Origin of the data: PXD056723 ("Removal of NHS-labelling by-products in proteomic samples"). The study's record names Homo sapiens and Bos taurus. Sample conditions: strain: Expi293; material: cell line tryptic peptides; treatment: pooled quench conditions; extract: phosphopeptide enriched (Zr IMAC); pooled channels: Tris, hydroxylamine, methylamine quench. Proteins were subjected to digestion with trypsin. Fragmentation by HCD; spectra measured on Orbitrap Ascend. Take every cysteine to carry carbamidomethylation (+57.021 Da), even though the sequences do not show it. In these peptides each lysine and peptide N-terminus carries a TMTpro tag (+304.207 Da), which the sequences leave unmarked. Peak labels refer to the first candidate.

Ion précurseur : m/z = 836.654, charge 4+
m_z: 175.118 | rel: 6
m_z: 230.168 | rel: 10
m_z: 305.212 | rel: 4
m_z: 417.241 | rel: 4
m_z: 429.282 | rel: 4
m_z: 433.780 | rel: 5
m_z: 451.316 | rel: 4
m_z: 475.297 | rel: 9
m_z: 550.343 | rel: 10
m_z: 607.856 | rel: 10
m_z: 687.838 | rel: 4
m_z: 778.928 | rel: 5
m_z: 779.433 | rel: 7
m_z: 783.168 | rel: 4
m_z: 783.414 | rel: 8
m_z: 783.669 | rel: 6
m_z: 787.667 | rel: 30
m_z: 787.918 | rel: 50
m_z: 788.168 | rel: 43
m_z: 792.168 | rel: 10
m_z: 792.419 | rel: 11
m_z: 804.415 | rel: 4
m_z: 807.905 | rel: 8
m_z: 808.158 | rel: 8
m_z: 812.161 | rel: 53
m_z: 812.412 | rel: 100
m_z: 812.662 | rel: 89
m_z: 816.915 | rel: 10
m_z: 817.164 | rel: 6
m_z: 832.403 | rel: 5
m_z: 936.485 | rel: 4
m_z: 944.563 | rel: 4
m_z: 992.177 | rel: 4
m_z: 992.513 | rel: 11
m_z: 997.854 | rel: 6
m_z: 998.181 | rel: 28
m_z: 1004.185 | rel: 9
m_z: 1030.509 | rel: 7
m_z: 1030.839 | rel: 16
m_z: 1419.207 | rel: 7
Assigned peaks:
175.118 y1+ +R
429.282 y4++ +KHL
550.343 y6++ +LE
607.856 y7++ +D
778.928 y10++ +NLD
936.485 y13++ +AED
433.780 b2++ +KE
475.297 b3-H3PO4++
687.838 b6-H3PO4++
812.161 precursor-H3PO4++++
832.403 precursor-NH3++++
305.212 cleaved tag
779.433 y10++ 13C
812.412 precursor-H3PO4++++ 13C
812.662 precursor-H3PO4++++ 13C2
Sequences that fit:
  KET(+79.97)ES(+79.97)EAEDNLDDLEKHLR (prob. 90%)
Mods: phosphorylation on T3 and phosphorylation on S5 | Bond coverage: 7 of 18 | Precursor neutral mass: 3342.587 Da | Order not fixed by the main ion series: K1-E2, T3-E6, A7-D9, N10-D12, L14-E15, K16-L18